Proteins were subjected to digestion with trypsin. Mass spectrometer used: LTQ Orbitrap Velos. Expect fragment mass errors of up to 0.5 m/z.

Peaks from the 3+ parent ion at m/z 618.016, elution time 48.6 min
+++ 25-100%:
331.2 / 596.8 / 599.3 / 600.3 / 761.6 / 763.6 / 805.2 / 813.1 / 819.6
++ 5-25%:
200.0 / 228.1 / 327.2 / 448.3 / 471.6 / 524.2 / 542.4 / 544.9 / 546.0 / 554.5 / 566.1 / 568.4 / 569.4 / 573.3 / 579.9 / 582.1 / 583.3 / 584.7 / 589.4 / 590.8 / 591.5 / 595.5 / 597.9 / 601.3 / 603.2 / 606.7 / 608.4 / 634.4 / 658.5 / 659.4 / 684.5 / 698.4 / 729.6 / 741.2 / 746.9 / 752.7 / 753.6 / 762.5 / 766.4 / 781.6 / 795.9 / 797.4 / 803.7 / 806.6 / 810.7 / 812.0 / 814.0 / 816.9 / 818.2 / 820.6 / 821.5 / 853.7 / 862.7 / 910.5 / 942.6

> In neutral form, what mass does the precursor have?
1851.026 Da, i.e. (m/z − 1.00728) × 3.

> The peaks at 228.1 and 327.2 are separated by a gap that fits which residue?
The peaks are 99.1 apart, matching valine (V) with residue mass 99.1.

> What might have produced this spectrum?
NLVNKEVLHM(+15.99)LVDLAK
How sure: almost certain

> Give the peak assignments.
200.0 [a2 or y2-H2O] | 228.1 [b2] | 327.2 [b3] | 331.2 [y3] | 471.6 [y12³⁺ or y8²⁺] | 524.2 [b9²⁺] | 658.5 [y6] | 698.4 [b6] | 761.6 [b13²⁺] | 763.6 [y13²⁺] | 797.4 [b7] | 805.2 [y7] | 813.1 [y14²⁺] | 818.2 [b14²⁺] | 853.7 [b15²⁺] | 910.5 [b8] | 942.6 [y8]

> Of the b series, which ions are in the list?
b2, b3, b6, b7, b8, b9, b13, b14 and b15.

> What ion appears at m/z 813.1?
The annotation at m/z 813.1 is y14²⁺, which stands for the last 14 residues (VNKEVLHMLVDLAK), charge 2+.

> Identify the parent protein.
Glucose-6-phosphate isomerase (Gpi, Q6P6V0), residues 58 to 73.